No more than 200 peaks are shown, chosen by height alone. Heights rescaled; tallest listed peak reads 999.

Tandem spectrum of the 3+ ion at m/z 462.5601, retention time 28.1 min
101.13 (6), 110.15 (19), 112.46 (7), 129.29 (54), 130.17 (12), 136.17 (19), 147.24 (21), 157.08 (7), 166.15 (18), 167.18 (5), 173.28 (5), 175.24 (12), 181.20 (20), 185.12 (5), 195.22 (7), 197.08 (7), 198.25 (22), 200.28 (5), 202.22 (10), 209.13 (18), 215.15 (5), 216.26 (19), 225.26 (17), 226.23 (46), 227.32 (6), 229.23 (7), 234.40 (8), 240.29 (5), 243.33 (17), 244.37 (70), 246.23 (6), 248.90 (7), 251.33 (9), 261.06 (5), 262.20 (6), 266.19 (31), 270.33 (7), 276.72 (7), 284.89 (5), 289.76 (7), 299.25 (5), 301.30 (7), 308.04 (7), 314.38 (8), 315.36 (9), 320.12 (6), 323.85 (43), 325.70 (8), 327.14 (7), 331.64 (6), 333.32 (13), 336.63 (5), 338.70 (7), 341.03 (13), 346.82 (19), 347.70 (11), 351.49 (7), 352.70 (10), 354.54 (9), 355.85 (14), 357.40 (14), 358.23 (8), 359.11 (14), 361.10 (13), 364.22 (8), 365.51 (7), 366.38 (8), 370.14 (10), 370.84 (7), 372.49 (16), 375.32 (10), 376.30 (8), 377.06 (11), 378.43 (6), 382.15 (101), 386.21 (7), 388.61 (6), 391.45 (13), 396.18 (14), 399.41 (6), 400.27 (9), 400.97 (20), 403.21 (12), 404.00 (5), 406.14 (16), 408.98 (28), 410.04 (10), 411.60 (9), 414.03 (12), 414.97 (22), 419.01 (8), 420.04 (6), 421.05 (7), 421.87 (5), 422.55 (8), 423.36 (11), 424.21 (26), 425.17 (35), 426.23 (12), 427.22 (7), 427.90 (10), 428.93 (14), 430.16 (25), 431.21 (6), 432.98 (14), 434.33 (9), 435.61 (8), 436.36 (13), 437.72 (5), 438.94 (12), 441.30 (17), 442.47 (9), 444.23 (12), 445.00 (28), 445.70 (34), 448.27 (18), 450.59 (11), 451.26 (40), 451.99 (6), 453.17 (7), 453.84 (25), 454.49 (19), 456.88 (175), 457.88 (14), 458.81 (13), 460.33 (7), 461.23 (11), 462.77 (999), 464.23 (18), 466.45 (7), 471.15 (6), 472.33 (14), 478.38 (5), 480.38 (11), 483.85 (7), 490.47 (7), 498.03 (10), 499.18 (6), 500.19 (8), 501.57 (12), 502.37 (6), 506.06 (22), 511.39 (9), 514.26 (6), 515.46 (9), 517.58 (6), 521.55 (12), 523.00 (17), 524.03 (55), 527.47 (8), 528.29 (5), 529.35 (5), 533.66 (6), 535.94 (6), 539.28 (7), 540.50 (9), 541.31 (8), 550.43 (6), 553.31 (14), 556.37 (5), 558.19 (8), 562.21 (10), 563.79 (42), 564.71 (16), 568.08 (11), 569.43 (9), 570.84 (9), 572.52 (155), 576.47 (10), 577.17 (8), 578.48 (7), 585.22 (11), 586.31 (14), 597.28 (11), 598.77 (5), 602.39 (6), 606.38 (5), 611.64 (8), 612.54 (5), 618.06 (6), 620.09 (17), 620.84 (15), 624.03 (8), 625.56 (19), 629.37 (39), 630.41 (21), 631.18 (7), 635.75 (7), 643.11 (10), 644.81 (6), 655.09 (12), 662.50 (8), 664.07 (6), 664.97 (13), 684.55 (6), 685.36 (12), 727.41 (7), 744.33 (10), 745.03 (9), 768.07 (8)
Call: QNPSNTNEEKPK
Confidence in the match: 99%
PTMs: none; Chemical formula: C56H92N18O23; Mass error: +0.1 ppm; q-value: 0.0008; Source protein: WW domain-binding protein 4 (Wbp4, Q61048); Residues: 275-286; Species: Mus musculus; Neutral mass: 1384.658 Da; Order taken from the database: S4-E9
Peak assignments: 456.88 (p-H2O³⁺) | 572.52 (y10²⁺) | 382.15 (y10³⁺) | 244.37 (y2) | 524.03 (y9²⁺) | 129.29 (y1-H2O) | 629.37 (y11²⁺) | 147.24 (y1) | 225.26 (b2-H2O) | 243.33 (b2) | 372.49 (y3)

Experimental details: Species: Mus musculus. The sample: material: retina; genotype: RhoP23H/WT heterozygous; health: retinitis pigmentosa model (autosomal dominant). Proteolysis: trypsin. The fragmentation method was HCD, and the measurements were made on Orbitrap Fusion Lumos. Fragment m/z values are accurate only to about 0.5.